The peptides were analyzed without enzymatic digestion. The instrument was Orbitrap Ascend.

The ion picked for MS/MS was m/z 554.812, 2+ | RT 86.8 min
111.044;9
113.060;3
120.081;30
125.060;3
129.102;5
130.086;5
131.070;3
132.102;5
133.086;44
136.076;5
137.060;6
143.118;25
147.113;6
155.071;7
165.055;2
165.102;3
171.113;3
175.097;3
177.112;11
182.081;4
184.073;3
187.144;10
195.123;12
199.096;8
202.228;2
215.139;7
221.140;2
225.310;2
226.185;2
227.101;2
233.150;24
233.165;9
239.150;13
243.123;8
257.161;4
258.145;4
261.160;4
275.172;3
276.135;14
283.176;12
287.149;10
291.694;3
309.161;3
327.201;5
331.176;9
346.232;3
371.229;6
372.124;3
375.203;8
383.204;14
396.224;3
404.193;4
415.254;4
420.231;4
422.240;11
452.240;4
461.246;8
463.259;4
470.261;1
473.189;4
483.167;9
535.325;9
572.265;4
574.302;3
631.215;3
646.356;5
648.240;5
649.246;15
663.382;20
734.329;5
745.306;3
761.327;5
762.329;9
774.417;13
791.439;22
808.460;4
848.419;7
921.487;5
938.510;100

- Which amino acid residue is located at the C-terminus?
  K, that is, lysine.

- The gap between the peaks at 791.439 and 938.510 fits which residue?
  A residue mass of 147.068, that of phenylalanine (F), matches the observed gap of 147.071.

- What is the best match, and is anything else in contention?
  AVFQQLFQK - 99%

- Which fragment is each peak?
  y1 at 147.113 | y2 at 275.172 | y3 at 422.240 | y4 at 535.325 | y5 at 663.382 | y6 at 791.439 | y6++ at 396.224 | y7 at 938.510 | b2 at 171.113 | b5 at 574.302 | y1-H2O at 129.102 | y1-NH3 at 130.086 | y2-H2O at 257.161 | y2-NH3 at 258.145 | y5-NH3 at 646.356 | y6-NH3 at 774.417 | y7-NH3 at 921.487 | y7-NH3++ at 461.246 | a2 at 143.118 | LF-CO internal at 233.165 | LF internal at 261.160 | FQ internal at 276.135 | VFQ internal at 375.203 | FQQ internal at 404.193 | imm. F at 120.081

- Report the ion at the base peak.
  What appears at m/z 938.510 is y7, namely the last 7 residues (FQQLFQK), charge 1+.

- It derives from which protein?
  Villin-1 (VIL1, P09327), residues 340 to 348.

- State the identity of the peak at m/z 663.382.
  m/z 663.382 corresponds to y5, i.e. the last 5 residues (QLFQK), charge 1+.

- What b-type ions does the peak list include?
  b2 and b5.